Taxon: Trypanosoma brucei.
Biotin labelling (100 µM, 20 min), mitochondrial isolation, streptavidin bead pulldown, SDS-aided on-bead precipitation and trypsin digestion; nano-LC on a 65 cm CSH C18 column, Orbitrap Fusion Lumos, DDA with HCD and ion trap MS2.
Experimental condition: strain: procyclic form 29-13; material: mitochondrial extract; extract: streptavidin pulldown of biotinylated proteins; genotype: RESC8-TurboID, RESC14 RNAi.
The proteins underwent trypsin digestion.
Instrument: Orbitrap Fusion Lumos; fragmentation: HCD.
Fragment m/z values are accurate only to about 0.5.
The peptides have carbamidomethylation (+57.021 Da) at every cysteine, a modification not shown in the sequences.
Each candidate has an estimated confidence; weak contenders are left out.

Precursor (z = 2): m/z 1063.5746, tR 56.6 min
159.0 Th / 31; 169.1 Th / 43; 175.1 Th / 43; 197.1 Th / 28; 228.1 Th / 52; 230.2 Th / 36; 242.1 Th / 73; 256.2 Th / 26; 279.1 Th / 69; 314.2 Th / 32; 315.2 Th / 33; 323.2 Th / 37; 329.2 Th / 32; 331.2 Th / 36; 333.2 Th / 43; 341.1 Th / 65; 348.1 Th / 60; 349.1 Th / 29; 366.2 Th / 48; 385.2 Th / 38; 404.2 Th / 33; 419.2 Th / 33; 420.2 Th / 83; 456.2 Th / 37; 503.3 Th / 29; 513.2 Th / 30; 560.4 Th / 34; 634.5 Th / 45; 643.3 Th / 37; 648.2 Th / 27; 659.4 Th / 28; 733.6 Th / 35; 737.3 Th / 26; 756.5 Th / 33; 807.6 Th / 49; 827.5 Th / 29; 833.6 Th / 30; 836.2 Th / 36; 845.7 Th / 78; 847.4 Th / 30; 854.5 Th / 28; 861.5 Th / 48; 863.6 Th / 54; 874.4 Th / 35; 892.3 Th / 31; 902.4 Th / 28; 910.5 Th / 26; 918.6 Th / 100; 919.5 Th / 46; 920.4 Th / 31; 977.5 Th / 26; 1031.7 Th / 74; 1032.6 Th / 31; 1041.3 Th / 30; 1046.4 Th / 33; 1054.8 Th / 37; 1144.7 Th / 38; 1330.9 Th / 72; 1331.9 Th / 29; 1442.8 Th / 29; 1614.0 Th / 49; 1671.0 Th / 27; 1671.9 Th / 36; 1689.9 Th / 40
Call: AAVVDGPGEGELLGGAVTITTAK (99%)
Modified residues: none
Theoretical neutral mass: 2125.1267 Da
Mass error: +3.8 ppm
Bonds covered: 12 of 22
Protein: RNA-editing complex protein MP81 (25N14.30, Q586L9)
Location: 234-256
Species: Trypanosoma brucei
Neutral mass: 2125.135 Da
Peak labels:
mz,ion
918.6,y10
420.2,y4
1031.7,y11
242.1,b3
1330.9,y14
341.1,b4
1614.0,y17
807.6,y17(2+)
861.5,y9
919.5,y10 M+1
634.5,y6
1144.7,y12
456.2,b5
1054.8,precursor-H2O(2+)
323.2,b4-H2O
836.2,y18(2+)
733.6,y7
1032.6,y11 M+1
513.2,b6
1442.8,y15-NH3
1331.9,y14 M+1
1671.0,y18